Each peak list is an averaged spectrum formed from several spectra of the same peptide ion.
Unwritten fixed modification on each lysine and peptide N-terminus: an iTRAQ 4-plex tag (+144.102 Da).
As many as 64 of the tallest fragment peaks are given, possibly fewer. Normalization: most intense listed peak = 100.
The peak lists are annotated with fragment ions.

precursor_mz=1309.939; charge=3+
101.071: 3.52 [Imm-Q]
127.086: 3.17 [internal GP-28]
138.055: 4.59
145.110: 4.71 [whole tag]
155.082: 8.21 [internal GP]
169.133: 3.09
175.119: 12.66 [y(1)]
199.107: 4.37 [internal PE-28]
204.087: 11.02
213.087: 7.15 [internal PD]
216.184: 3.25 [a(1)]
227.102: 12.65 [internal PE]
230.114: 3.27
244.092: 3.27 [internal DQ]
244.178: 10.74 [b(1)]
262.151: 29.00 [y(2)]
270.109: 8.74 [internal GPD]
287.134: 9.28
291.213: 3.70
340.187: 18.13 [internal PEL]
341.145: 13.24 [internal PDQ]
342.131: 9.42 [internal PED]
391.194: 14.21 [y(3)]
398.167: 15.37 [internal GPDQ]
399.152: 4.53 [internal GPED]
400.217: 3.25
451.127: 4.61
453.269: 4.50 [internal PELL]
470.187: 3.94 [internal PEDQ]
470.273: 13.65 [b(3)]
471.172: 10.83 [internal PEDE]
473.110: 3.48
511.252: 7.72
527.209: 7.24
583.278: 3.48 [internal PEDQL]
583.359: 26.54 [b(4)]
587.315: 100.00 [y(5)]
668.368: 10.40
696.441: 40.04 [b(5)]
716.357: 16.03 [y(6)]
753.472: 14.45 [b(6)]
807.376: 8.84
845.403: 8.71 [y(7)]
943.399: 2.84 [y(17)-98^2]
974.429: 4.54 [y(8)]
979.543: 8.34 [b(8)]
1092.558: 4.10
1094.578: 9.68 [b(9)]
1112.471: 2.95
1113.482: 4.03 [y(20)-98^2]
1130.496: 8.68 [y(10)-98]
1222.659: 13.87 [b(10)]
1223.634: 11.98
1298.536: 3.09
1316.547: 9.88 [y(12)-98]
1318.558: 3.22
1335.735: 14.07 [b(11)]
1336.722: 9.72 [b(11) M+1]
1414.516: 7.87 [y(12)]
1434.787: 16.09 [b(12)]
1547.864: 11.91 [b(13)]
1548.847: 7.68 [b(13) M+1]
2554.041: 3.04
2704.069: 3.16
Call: VPELLGPEDQLVLGPDQPEDEVGESS(+79.97)EEEPVESR [possible] or VPELLGPEDQLVLGPDQPEDEVGES(+79.97)SEEEPVESR [possible]
Protein match: Caveolae-associated protein 3 (Cavin3, Q91VJ2)
Protein positions: 141-174

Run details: This one is from Mus musculus. Fragmentation method: HCD.